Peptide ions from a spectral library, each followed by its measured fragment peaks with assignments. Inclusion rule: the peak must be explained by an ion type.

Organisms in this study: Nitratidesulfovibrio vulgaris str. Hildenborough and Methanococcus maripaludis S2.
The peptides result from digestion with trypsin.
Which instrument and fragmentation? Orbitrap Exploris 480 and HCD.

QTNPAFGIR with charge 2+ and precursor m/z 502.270
101.071 10.8 a1
175.120 18.8 y1
212.104 16.7 b2-H2O
230.115 12.5 b2
326.147 10.3 b3-H2O
330.697 30.4 y6(2+)
345.227 20.1 y3
492.295 33.8 y4
493.266 52.9 precursor-H2O(2+)
563.332 24.7 y5
660.386 100.0 y6
774.430 55.6 y7
875.477 13.5 y8
Confidence: probable, 90%

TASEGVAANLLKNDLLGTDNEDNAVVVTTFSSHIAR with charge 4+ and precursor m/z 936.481
145.097 40.7 a2
173.093 34.5 b2
175.120 11.1 y1
246.157 11.6 y2
260.125 11.8 b3
274.104 12.0 internal SEG
471.258 10.7 internal LKND
510.271 11.1 y9(2+)
527.250 15.4 b6-H2O
545.261 13.2 b6
559.803 12.8 y10(2+)
583.333 15.1 y5
609.336 12.8 y11(2+)
692.859 62.3 b14(2+)
749.400 15.3 b15(2+)
914.467 11.8 b10
918.484 46.2 y8
930.468 18.8 y17(2+)
987.989 15.3 y18(2+)
1019.530 98.1 y9
1038.500 14.6 y19(2+)
1058.512 22.9 y20-NH3(2+)
1067.018 61.0 y20(2+)
1114.556 10.9 y21-H2O(2+)
1118.600 91.6 y10
1123.564 27.7 y21(2+)
1217.667 100.0 y11
1316.735 32.7 y12
1384.709 12.9 b14
1497.789 10.9 b15
Confidence: secure, 99%